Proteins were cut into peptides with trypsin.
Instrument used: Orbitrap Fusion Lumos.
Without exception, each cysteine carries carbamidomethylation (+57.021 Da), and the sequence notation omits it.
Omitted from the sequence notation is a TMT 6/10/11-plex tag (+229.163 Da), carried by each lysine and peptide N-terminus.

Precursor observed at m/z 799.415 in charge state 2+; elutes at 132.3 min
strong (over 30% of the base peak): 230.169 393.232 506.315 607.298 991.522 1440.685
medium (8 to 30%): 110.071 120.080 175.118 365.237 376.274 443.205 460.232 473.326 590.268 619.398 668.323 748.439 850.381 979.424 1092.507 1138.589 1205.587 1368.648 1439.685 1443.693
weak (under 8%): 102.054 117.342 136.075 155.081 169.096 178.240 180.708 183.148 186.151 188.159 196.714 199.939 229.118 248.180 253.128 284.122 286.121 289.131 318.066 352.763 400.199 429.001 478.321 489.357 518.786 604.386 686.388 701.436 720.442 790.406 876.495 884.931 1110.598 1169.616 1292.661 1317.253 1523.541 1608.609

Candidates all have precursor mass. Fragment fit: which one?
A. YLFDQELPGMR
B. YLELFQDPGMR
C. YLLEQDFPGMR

Candidate C.

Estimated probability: 99%
Fragment assignments:
607.298: y5
991.522: b6
230.169: whole tag
393.232: b1
506.315: b2
175.118: y1
443.205: y4-NH3
748.439: b4
1205.587: y10
619.398: b3
1092.507: y9
365.237: a1
460.232: y4
120.080: imm F
1138.589: b7
850.381: y7
590.268: y5-NH3
979.424: y8
1110.598: a7
136.075: imm Y
286.121: int PGM
155.081: int PG
720.442: a4
790.406: parent-H2O++
876.495: b5
478.321: a2
289.131: y2-NH3
1292.661: b9
102.054: imm E